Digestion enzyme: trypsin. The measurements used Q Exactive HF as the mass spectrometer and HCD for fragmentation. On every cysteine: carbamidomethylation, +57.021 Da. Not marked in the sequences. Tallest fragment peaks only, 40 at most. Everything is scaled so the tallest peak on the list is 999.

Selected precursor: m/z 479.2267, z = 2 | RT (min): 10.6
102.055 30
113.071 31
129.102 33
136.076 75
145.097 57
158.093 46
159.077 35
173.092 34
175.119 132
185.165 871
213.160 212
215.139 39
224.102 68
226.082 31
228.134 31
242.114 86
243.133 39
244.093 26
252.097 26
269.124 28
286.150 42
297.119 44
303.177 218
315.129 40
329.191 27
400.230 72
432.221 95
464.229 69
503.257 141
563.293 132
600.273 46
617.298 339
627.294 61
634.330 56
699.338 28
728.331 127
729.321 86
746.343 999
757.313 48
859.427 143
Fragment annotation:
ion	m/z
y1 +R	175.119
y4 +AAM(+15.99)	464.229
y5 +Y	627.294
b2 +GT	159.077
y1-NH3	158.093
y3-CH4SO	329.191
y4-CH4SO	400.230
y4-NH3^2	224.102
y5-CH4SO	563.293
y6-CH4SO	634.330
b3-H2O	242.114
immonium Y	136.076
First choice: GTTAYAAM(+15.99)R, 0.90
Modifications: oxidation on M8 | Formula: C39H64N12O14S | Calculated mass: 956.4386 Da | Backbone bonds with an ion: 4 of 8 | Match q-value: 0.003 | Order not fixed by the main ion series: G1-T2, T3-A4, A6-M8